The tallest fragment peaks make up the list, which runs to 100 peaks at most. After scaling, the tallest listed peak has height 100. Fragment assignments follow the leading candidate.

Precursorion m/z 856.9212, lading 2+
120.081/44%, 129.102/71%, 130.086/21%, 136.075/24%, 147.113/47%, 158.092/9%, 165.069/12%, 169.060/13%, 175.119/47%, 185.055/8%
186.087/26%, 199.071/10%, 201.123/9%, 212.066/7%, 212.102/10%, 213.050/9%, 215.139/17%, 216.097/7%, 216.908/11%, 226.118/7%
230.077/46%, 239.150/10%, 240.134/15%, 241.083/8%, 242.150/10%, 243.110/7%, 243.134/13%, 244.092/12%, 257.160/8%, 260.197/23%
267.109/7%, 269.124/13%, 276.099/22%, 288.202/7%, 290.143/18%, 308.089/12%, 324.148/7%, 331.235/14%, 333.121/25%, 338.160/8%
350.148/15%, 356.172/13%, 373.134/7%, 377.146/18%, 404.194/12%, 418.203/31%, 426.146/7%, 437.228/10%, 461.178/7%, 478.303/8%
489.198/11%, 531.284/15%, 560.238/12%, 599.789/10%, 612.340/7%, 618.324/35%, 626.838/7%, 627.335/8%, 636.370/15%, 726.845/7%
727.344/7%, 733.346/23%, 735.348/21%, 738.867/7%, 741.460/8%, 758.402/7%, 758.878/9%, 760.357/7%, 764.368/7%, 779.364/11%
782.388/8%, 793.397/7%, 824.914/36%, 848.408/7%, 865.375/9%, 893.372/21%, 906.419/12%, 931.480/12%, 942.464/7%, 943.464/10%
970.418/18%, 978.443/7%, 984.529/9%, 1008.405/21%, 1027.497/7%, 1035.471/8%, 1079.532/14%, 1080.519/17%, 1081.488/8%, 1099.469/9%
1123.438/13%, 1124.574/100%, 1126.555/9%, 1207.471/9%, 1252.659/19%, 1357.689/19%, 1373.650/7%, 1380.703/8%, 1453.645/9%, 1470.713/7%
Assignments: y10 = 1124.57, y1-H2O = 129.10, y1 = 147.11, immonium F = 120.08, parent-CH4SO++ = 824.91, y11-NH3++ = 618.32, b2 = 186.09, b3 = 333.12, y2 = 260.20, y1-NH3 = 130.09, y11 = 1252.66, y6 = 636.37, y3 = 331.24, b2-NH3 = 169.06, b3-CH4SO = 269.12, int PFEDA = 560.24, int M(ox)QK = 404.19, int PFED = 489.20, a2 = 158.09, b13 = 1453.65, y4 = 478.30, y12 = 1380.70, y11++ iso1 = 627.34, y11++ = 626.84, y13++ = 764.37, b4 = 461.18, y9 = 1027.50, parent-NH3++ = 848.41
Rank 1: GQM(ox)QKPFEDASFALK - firm
Mods: oxidation on M3
Calculated monoisotopic mass: 1711.8240 Da
Bonds covered: 10 of 14
Protein match: Peptidyl-prolyl cis-trans isomerase (pin1, Q6PBX1)
Measured neutral mass: 1711.828 Da
Order not fixed by the main ion series: G1-Q2, F7-D9, A10-S11

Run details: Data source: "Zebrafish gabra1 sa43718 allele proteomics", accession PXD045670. The biological material was derived from Danio rerio. TCA precipitation, PreOmics iST tryptic digestion, C18 nanoLC (180 min gradient), Q Exactive Plus DDA top10 positive mode, label-free spectral counts. Enzyme: trypsin.